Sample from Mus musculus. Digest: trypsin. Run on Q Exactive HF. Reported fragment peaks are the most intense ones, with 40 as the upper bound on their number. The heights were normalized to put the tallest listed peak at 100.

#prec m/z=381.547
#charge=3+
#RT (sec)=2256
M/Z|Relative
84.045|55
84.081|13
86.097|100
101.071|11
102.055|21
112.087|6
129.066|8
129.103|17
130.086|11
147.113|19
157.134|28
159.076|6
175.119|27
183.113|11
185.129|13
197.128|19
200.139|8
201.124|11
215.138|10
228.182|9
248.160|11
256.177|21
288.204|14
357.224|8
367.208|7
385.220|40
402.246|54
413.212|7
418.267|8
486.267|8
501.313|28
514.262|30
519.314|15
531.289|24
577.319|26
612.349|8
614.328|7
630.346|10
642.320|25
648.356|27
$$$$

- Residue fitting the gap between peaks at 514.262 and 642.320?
  A residue mass of 128.059, that of glutamine (Q), matches the observed gap of 128.058.

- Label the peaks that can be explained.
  [(84.045, "imm(E-H2O)"), (86.097, "imm(L/I)"), (101.071, "imm(Q)"), (102.055, "imm(E)"), (112.087, "imm(R-NH3)"), (175.119, "y1"), (228.182, "a2"), (256.177, "b2"), (288.204, "y2"), (357.224, "a3"), (367.208, "b3-H2O"), (385.220, "b3"), (402.246, "y3"), (486.267, "a4"), (501.313, "y4"), (514.262, "b4"), (612.349, "y5-NH3"), (614.328, "a5"), (642.320, "b5")]

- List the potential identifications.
  RVEEQVNLR
Reliability: 99%
Also possible: -

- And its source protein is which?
  Spectrin beta chain, erythrocytic (Sptb, P15508), residues 1415 to 1423.

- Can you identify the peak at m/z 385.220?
  The peak at m/z 385.220 is assigned to b3, which represents the first 3 residues (RVE), charge 1+.

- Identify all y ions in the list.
  y1, y2, y3 and y4.